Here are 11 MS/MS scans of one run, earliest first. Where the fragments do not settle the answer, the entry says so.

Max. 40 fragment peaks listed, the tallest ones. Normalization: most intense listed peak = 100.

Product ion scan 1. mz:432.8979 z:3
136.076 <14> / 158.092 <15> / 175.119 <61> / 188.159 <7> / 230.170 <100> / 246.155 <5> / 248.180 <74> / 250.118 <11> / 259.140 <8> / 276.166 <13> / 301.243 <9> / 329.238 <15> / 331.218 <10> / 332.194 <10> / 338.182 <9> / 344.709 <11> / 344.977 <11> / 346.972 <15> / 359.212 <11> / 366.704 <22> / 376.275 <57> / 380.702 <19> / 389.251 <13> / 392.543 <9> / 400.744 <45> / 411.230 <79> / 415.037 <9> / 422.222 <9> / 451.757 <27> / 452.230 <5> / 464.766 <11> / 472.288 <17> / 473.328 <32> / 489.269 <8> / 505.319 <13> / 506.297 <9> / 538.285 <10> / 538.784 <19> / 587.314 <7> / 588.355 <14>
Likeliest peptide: (tmt)-VC(cam)RDM(ox)ITR as its M+1 isotope (near certain)
Chemical formula: C49[13C]4H95N16[15N]O16S2 | Measured neutral mass: 1295.672 Da (M+1 peak) | Order not shown by the fragments: R3-D4
Ions assigned:
230.170  whole tag
411.230  p-CH4SO+++
175.119  y1
380.702  b4++
472.288  y4-CH4SO
329.238  b1
158.092  y1-NH3
389.251  y3
276.166  y2
301.243  a1
259.140  y2-NH3
489.269  b2
587.314  y5-CH4SO

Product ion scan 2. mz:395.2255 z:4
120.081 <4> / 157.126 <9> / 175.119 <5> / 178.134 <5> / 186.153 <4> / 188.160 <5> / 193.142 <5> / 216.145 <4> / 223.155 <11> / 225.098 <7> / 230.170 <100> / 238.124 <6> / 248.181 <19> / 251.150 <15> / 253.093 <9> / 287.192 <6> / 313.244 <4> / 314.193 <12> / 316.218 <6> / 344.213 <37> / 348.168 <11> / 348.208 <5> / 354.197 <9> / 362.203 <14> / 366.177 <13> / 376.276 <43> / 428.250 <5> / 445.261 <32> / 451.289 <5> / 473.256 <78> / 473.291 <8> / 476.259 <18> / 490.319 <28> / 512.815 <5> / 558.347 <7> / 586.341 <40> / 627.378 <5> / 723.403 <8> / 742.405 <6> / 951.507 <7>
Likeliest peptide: (tmt)-NELHLDHNK(tmt) (near certain)
Chemical formula: C63[13C]8H114N18[15N]2O20 | Species: Homo sapiens | Measured neutral mass: 1576.873 Da | Order not shown by the fragments: none
Ions assigned:
230.170  whole tag
473.256  b2
376.276  y1
586.341  b3
344.213  b1
445.261  a2
490.319  y2
476.259  b6++
251.150  LH internal
362.203  b4++
366.177  HLD internal
314.193  y3++
223.155  LH-CO internal
253.093  DH internal
473.291  y2-NH3
723.403  b4
225.098  DH-CO internal
951.507  b6
558.347  a3
742.405  y4
316.218  a1
627.378  y3
428.250  y5++

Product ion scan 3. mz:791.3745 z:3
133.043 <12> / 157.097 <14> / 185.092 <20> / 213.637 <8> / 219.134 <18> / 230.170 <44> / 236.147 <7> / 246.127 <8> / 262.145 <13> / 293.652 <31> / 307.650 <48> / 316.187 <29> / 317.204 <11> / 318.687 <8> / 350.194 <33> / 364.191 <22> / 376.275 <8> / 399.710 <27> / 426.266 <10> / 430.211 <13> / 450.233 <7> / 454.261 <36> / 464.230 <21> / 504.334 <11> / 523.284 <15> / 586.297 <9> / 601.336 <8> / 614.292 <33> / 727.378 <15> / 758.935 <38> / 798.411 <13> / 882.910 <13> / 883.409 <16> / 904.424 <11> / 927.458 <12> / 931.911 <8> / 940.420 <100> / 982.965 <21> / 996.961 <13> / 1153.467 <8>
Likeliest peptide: (tmt)-SHC(cam)IAEVENDEM(ox)PADLPSL (likely); (tmt)-SHC(cam)IAEVENDEMP(ox)ADLPSL (long shot)
Same sequence; the site is what is uncertain.
Measured neutral mass: 2371.102 Da
Ions assigned, assuming the first:
307.650  b3++
230.170  whole tag
454.261  b2
614.292  b3
316.187  y3
399.710  b5++
364.191  b4++
464.230  b6++
219.134  y2
727.378  b4
798.411  b5
133.043  immonium C(cam)
927.458  b6
317.204  b1
426.266  a2
586.297  a3

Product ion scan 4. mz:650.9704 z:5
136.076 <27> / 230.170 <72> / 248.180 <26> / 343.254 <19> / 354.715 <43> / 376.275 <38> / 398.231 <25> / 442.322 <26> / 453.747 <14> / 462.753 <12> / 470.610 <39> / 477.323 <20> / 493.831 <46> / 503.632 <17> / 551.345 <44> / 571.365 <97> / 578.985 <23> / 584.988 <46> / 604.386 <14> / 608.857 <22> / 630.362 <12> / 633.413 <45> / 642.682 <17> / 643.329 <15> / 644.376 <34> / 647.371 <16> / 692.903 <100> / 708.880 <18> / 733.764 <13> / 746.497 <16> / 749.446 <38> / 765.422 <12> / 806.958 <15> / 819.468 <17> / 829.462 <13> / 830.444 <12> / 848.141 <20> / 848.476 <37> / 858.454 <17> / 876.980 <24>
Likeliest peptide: (tmt)-LVEHSEQK(tmt)VEDLPADDILRVEK(tmt) as its M+1 isotope (near certain)
Chemical formula: C135[13C]12H244N33[15N]3O45 | Species: Homo sapiens | Measured neutral mass: 3249.816 Da (M+1 peak) | Order not shown by the fragments: Q7-K8, I17-R19, V20-E21
Ions assigned:
692.903  y10++
571.365  b3
230.170  whole tag
584.988  b11+++
493.831  y6++
551.345  y7++
354.715  b4++
470.610  b8+++
749.446  y11++
376.275  y1
848.476  y18+++ isotope
644.376  y9++
442.322  b2
398.231  b5++
876.980  b11++
608.857  y8++
848.141  y18+++
343.254  b1
819.468  b10++
503.632  b9+++
647.371  p-NH3^5
806.958  y12++
453.747  b6-H2O++
604.386  y3
462.753  b6++

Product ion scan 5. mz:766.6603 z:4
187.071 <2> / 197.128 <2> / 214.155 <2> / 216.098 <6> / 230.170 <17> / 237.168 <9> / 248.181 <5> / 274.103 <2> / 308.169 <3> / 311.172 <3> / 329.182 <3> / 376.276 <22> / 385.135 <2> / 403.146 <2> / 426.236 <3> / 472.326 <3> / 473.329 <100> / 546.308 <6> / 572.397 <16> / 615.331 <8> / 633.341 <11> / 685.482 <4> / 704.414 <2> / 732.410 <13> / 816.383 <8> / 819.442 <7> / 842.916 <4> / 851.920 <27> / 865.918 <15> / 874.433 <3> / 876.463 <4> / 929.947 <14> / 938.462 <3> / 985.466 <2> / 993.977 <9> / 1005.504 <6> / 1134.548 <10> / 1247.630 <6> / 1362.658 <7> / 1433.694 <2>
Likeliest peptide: (tmt)-TSQSVSGEEIDAM(ox)DVQQLSQIVPK(tmt) (very likely)
Chemical formula: C124[13C]8H221N31[15N]2O47S | Species: Homo sapiens | Measured neutral mass: 3062.612 Da | Order not shown by the fragments: T1-Q3, M13-Q20
Ions assigned:
473.329  y2
376.276  y1
230.170  whole tag
572.397  y3
732.410  b5
633.341  b4
1134.548  b9
237.168  y2++
615.331  b4-H2O
1362.658  b11
819.442  b6
1005.504  b8
216.098  SQ internal
1247.630  b10
546.308  b3
685.482  y4
876.463  b7
329.182  QLS internal
311.172  QLS-H2O internal
187.071  GE internal
197.128  VP internal
274.103  SGE internal
1433.694  b12
704.414  a5
403.146  SGEE internal

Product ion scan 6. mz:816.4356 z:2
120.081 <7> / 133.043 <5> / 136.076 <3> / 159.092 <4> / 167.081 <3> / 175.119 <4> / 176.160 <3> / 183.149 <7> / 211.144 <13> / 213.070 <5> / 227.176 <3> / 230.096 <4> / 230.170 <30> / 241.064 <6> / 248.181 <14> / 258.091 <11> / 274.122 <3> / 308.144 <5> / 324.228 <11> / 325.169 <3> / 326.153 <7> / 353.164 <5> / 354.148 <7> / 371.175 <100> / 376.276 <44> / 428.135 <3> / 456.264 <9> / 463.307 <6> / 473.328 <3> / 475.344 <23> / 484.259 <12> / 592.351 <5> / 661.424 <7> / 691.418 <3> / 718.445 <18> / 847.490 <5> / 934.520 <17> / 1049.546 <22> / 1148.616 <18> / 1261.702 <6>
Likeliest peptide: C(cam)PLLVDSEGWVK(tmt) (near certain)
Chemical formula: C71[13C]4H119N16[15N]O21S | Species: Homo sapiens | Measured neutral mass: 1630.857 Da | Order not shown by the fragments: C1-P2
Ions assigned:
371.175  b3
376.276  y1
230.170  whole tag
475.344  y2
1049.546  y7
718.445  y4
1148.616  y8
934.520  y6
211.144  PL internal
484.259  b4
258.091  b2
324.228  PLL internal
456.264  a4
183.149  PL-CO internal
661.424  y3
1261.702  y9
847.490  y5
133.043  a1
353.164  b3-H2O
230.096  a2
159.092  immonium W
227.176  LL internal

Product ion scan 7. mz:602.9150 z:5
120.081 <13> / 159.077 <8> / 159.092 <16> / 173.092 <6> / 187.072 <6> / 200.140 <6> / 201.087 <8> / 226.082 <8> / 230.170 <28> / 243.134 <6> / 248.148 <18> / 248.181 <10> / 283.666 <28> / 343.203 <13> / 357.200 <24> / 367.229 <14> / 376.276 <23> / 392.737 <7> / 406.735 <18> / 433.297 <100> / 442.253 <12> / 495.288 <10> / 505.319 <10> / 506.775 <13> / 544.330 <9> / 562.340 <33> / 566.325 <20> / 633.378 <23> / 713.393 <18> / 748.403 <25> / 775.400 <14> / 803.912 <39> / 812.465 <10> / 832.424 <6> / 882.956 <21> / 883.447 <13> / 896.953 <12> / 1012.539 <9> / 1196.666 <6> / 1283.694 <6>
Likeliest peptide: (tmt)-HQAFVAELASHEGWLENIDAEGK(tmt) as its M+1 isotope (near certain)
Chemical formula: C129[13C]8H207N33[15N]2O41 | Species: Homo sapiens | Measured neutral mass: 3009.539 Da (M+1 peak) | Order not shown by the fragments: L8-A9, H11-E12, L15-I18
Ions assigned:
433.297  y2
803.912  b13++
562.340  y3
230.170  whole tag
283.666  b3++
748.403  y5
357.200  b4++
376.276  y1
633.378  y4
566.325  b3
406.735  b5++
713.393  b4
248.148  b2++
159.092  immonium W
367.229  b1
775.400  b12++
120.081  immonium F
506.775  b7++
442.253  b6++
896.953  b14++
812.465  b5
495.288  b2
1012.539  b7
544.330  y3-H2O
201.087  AE internal
159.077  AS internal
1196.666  b9
243.134  EL internal
173.092  AE-CO internal
187.072  EG internal
1283.694  b10

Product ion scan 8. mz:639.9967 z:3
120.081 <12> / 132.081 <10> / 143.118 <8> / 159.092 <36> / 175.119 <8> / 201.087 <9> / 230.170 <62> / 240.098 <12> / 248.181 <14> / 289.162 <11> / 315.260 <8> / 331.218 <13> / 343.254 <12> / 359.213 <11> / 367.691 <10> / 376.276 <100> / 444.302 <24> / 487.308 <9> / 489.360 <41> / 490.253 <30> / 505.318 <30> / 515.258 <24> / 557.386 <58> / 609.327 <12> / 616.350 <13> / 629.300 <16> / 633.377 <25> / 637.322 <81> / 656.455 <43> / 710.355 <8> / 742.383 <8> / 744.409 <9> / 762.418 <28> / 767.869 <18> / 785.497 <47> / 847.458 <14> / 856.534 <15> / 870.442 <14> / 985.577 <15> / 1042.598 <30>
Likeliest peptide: (tmt)-EMFPIEAGAINPENR as its M+1 isotope (near certain)
Chemical formula: C81[13C]4H134N21[15N]O26S | Measured neutral mass: 1916.968 Da (M+1 peak) | Order not shown by the fragments: P4-I5, E6-A7, G8-A9, P12-E13
Ions assigned:
637.322  b3
230.170  whole tag
490.253  b2
515.258  y4
629.300  y5
870.442  y8
847.458  b5
331.218  a1
120.081  immonium F
609.327  a3
289.162  y2
359.213  b1
742.383  y6
175.119  y1

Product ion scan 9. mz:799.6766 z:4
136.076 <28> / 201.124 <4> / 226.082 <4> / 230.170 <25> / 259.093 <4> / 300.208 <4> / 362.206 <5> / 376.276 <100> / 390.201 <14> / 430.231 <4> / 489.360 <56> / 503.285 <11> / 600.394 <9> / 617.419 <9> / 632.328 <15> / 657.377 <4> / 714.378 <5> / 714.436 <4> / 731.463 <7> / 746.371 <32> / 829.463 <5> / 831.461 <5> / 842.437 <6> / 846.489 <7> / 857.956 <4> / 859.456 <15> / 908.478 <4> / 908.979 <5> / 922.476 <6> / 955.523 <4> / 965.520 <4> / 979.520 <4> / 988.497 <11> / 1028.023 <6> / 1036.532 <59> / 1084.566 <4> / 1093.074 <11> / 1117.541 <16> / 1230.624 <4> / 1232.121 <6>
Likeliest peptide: (tmt)-C(cam)IENLEELQSLRELDLYDNQIK(tmt) as its M+2 isotope (near certain)
Chemical formula: C133[13C]8H231N33[15N]2O46S | Species: Homo sapiens | Measured neutral mass: 3194.677 Da (M+2 peak) | Order not shown by the fragments: Q9-R12, L14-D15
Ions assigned:
376.276  y1
1036.532  b15++
489.360  y2
746.371  b4
136.076  immonium Y
230.170  whole tag
1117.541  b7
632.328  b3
859.456  b5
390.201  b1
1093.074  b16++
988.497  b6
503.285  b2
600.394  y3-NH3
617.419  y3
846.489  y5
731.463  y4
1028.023  b15-NH3++
1232.121  b18++
922.476  b13++
829.463  y5-NH3
362.206  a1
831.461  a5
1084.566  b16-NH3++
1230.624  b8
857.956  b12++
714.436  y4-NH3
201.124  SL internal
259.093  EE internal

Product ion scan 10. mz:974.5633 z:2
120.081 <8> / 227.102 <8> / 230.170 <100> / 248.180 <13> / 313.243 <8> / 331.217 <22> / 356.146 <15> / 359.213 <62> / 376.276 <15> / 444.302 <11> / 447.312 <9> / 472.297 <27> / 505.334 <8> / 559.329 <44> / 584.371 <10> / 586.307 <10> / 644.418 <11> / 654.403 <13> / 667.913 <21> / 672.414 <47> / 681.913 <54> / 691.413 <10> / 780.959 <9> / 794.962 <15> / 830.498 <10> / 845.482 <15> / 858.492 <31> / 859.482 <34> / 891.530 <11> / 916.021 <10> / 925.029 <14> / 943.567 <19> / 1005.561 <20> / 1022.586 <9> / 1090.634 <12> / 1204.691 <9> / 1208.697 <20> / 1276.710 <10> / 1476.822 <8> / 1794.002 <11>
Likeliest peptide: (tmt)-EISLWFK(tmt)PEELV (near certain)
Chemical formula: C88[13C]8H148N16[15N]2O24 | Species: Homo sapiens | Measured neutral mass: 1947.112 Da | Order not shown by the fragments: P8-E9
Ions assigned:
230.170  whole tag
359.213  b1
681.913  b7++
672.414  b4
559.329  b3
859.482  b10++
858.492  b5
472.297  b2
331.217  a1
1005.561  b6
943.567  y6
794.962  b9++
356.146  PEE internal
654.403  b4-H2O
1090.634  y7
444.302  a2
644.418  a4
1276.710  y8
586.307  y5
691.413  WFK(tmt) internal
916.021  b11++
830.498  a5
505.334  FK(tmt) internal
120.081  immonium F
227.102  PE internal
1476.822  y10

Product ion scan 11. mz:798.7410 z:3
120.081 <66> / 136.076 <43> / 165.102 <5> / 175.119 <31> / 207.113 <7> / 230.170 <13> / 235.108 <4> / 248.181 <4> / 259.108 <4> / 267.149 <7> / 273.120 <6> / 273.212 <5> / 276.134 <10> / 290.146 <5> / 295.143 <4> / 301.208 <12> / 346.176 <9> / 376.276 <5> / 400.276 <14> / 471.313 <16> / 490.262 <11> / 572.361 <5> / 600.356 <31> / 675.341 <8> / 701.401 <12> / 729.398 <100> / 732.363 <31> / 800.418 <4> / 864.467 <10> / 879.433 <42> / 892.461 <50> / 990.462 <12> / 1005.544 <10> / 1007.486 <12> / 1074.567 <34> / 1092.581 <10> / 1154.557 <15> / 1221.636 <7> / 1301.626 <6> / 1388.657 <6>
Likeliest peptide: (tmt)-AVAEEYLSFFQFGGQSLDR as its M+1 isotope (near certain)
Chemical formula: C107[13C]4H162N25[15N]O33 | Species: Homo sapiens | Measured neutral mass: 2393.201 Da (M+1 peak) | Order not shown by the fragments: G14-Q15, S16-L17
Ions assigned:
729.398  b5
120.081  immonium F
892.461  b6
136.076  immonium Y
879.433  y8
1074.567  b8-H2O
600.356  b4
175.119  y1
732.363  y7
471.313  b3
1154.557  y10
400.276  b2
230.170  whole tag
990.462  y9-NH3
1007.486  y9
301.208  b1
701.401  a5
490.262  y4
1005.544  b7
864.467  a6
276.134  FQ internal
1092.581  b8
675.341  y6
1221.636  b9-H2O
267.149  FF-CO internal
207.113  SF-CO internal
1388.657  y12
1301.626  y11
273.120  y2-NH3
572.361  a4
290.146  y2
273.212  a1
295.143  FF internal
235.108  SF internal

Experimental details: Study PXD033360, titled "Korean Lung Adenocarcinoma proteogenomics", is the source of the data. The sample analysed here came from Homo sapiens. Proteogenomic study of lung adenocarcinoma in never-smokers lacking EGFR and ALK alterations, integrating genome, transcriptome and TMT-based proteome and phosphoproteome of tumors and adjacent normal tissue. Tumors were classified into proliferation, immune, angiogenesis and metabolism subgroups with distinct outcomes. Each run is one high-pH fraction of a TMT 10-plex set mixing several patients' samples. Sample details: material: lung tissue; clinical group: never-smoker lung adenocarcinoma without EGFR or ALK alteration; extract: tryptic peptides, high-pH reversed-phase fraction, global proteome; fraction: 8. Enzymatic digestion was performed using trypsin. Mass spectrometer Q Exactive, fragmentation HCD.